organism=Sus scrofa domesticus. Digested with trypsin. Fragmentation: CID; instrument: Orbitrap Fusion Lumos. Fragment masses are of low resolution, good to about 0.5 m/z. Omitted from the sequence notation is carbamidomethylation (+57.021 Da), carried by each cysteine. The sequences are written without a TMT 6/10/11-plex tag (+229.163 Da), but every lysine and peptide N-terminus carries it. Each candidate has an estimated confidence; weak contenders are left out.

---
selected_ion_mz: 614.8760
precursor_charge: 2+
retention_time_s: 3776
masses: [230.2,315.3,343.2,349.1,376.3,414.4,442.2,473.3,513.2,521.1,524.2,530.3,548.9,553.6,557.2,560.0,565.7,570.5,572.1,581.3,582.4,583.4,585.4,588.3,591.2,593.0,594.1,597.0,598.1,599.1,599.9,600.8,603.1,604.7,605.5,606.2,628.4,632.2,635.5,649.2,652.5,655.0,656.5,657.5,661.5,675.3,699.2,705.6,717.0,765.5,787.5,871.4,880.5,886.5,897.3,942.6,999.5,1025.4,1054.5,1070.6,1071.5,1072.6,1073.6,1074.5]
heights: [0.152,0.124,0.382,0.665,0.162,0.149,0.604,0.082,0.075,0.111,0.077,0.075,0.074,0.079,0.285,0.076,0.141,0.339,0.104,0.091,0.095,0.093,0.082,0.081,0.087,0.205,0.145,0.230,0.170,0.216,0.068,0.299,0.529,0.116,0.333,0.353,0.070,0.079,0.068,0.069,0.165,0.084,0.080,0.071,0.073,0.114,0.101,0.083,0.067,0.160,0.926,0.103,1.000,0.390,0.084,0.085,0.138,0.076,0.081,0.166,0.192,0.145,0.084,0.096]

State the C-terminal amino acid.
Arginine (R).

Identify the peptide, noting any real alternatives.
LVPLLDSSR (0.99)

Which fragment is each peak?
315.3: a1, 343.2: b1, 349.1: y3, 414.4: a2, 442.2: b2, 606.2: p-H2O++, 635.5: b4-NH3, 652.5: b4, 765.5: b5, 787.5: y7, 880.5: b6, 886.5: y8, 1054.5: b8